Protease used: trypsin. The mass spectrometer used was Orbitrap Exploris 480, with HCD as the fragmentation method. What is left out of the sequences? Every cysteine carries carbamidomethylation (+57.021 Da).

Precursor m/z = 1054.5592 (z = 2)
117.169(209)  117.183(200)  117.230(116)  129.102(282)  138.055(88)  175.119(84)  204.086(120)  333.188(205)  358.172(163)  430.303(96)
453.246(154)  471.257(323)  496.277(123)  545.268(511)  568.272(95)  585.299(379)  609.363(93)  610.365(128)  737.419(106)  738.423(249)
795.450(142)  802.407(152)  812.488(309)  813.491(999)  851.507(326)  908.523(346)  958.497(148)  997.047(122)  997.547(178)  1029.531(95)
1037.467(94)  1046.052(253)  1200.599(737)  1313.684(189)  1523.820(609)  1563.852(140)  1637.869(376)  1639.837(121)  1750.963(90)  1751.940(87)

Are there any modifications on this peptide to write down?
Negative.

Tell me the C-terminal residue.
R, that is, arginine.

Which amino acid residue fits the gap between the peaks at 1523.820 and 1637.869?
Peak-to-peak difference 114.049; matches asparagine (N), residue mass 114.043.

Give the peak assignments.
y1 = 175.12, y3 = 333.19, y5 = 545.27, y8 = 802.41, y10 = 958.50, y11 = 1029.53, y13 = 1200.60, y14 = 1313.68, y16 = 1523.82, y17 = 1637.87, y20^2 = 997.05, b3 = 358.17, b4 = 471.26, b5 = 585.30, b8 = 908.52, b16 = 1563.85, b4-H2O = 453.25, b5-NH3 = 568.27, parent-NH3^2 = 1046.05, y20^2+i = 997.55

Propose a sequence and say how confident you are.
#1 DNKINPLIGNAGVSAVPDSAR (near certain, 99%)